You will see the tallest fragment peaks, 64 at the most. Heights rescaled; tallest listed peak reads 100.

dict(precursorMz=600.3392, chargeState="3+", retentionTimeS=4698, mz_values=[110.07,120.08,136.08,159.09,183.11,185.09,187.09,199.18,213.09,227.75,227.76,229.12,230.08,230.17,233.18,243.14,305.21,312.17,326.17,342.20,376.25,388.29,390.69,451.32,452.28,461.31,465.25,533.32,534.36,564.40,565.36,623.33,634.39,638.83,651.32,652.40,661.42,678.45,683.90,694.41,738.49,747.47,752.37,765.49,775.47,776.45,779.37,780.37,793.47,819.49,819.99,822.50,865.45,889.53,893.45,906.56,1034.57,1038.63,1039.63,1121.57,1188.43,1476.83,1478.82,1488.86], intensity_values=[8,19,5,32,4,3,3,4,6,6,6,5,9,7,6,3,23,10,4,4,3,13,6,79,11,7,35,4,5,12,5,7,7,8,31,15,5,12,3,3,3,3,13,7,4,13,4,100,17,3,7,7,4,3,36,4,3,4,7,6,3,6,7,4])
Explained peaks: 159.09 (imm(W)) | 229.12 (internal ID) | 230.08 (internal DN) | 243.14 (internal EI) | 305.21 (tag ion) | 342.20 (internal IID) | 451.32 (y1) | 465.25 (b1) | 564.40 (y2) | 623.33 (a2) | 651.32 (b2) | 661.42 (y3-NH3) | 678.45 (y3) | 752.37 (a3) | 776.45 (y4-NH3) | 780.37 (b3) | 793.47 (y4) | 865.45 (a4) | 889.53 (y5-NH3) | 893.45 (b4) | 906.56 (y5) | 1121.57 (b6)
Peptide call: (tmtpro)-C(cam)WEIIDNIK(tmtpro) (confident, 99%)
Chemical formula: C69[13C]14H133N15[15N]4O22S; Theoretical neutral mass: 1797.9944 Da; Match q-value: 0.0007; Protein match: FSD1-like protein (FSD1L, Q9BXM9); Position in protein: 250-258; Measured neutral mass: 1797.996 Da; Order not shown by the fragments: none

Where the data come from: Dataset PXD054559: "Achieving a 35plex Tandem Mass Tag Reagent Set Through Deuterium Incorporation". Sample organism: Homo sapiens. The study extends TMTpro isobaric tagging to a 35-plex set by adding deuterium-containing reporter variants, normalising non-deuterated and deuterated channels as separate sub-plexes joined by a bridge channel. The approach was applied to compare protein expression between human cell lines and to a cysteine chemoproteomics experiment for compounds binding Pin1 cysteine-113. Recorded for this sample: material: cells. Proteins were subjected to digestion with trypsin. The spectra were recorded with HCD fragmentation.